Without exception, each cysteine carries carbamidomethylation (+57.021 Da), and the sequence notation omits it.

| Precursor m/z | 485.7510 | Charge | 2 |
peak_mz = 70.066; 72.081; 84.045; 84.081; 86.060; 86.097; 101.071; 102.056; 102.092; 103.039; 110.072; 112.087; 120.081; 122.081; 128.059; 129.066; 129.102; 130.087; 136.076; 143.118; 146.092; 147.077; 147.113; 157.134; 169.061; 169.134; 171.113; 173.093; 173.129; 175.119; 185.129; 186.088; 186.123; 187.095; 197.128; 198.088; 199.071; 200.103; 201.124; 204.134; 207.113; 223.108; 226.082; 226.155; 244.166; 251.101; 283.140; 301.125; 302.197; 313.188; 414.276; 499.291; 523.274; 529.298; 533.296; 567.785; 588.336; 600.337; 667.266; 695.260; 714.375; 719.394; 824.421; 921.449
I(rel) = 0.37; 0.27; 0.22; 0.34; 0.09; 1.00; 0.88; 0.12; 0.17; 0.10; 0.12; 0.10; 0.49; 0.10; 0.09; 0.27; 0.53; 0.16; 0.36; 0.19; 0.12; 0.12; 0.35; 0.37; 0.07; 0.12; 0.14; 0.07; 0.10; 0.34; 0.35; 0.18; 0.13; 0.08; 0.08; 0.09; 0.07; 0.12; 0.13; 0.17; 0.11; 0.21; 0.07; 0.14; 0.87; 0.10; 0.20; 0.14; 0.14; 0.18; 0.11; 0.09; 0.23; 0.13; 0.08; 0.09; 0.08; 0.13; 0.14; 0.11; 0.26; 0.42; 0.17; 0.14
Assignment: AGQNADGLPK (confidence 99%)
PTMs: none
Chemical formula: C40H67N13O15
Bonds covered: 7 of 9
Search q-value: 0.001
Precursor neutral mass: 969.487 Da
Order not shown by the fragments: A1-G2, G7-L8
Fragment matches: 86.097 = immonium L/I, 101.071 = a2, 244.166 = y2, 129.102 = y1-H2O, 70.066 = immonium P, 147.113 = y1, 84.081 = immonium K-NH3, 129.066 = b2, 714.375 = y7, 84.045 = immonium Q-NH3, 824.421 = y8-H2O, 130.087 = y1-NH3, 226.155 = y2-H2O, 600.337 = y6, 529.298 = y5, 414.276 = y4

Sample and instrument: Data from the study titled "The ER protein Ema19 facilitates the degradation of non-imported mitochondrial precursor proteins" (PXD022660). Species in the dataset: Chlamydomonas reinhardtii and Saccharomyces cerevisiae. Conditions of this sample: material: cell lysate; medium: full medium with 2% glucose; extract: GFP-Trap co-immunoprecipitation, on-bead tryptic digest. Protein digestion was performed with trypsin. The mass spectrometer used for acquisition was Q Exactive HF. Peaks come from MaxQuant's processed lists, in which most multiply charged fragments are given as 1+.